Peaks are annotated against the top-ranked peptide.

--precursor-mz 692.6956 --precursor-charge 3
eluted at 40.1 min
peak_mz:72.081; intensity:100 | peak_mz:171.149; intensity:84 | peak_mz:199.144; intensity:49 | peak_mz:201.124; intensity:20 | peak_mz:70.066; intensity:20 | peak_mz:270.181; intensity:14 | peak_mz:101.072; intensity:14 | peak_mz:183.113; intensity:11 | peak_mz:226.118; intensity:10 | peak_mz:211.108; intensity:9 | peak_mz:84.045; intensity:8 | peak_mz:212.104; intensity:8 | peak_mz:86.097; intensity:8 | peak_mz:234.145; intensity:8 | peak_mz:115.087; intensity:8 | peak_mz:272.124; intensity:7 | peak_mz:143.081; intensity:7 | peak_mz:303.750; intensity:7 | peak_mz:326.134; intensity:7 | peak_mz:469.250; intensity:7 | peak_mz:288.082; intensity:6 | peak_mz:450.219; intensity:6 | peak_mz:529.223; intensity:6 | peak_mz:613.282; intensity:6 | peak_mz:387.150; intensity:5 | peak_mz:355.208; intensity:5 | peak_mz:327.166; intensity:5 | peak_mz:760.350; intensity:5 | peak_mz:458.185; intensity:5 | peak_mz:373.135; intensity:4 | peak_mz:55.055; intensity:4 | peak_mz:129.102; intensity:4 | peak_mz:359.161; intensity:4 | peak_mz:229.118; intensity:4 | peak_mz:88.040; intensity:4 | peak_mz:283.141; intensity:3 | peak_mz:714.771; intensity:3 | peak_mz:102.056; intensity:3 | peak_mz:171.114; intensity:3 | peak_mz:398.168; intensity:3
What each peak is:
- 70.066: imm P
- 72.081: imm V
- 84.045: imm E-H2O
- 86.097: imm L/I
- 88.040: imm D
- 101.072: imm Q
- 102.056: imm E
- 115.087: int(AA-CO)
- 129.102: y1-H2O
- 143.081: int(AA)
- 171.114: int(VA)
- 171.149: a2
- 199.144: b2
- 201.124: y2-NH3
- 226.118: int(QP)
- 270.181: b3
- 272.124: int(DGV)
- 288.082: int(DDG)
- 327.166: int(PQT)
- 355.208: y3
- 373.135: int(AADD)
- 387.150: int(DDGV)
- 469.250: y4
Peptide call: VVAADDGVQPQTIEAINHAK
Confidence in the match: about even
Alternative assignments: none close

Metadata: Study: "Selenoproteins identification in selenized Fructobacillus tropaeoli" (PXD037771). Sample species: Fructobacillus tropaeoli. Sample details: strain: CRL 2034; material: cell-free extract; medium: MRSf; time: 24 h growth; extract: size-exclusion chromatography selenium peak fraction, trypsin digest. Digestion of the proteins employed trypsin. Instrument: Q Exactive HF (fragmentation by HCD).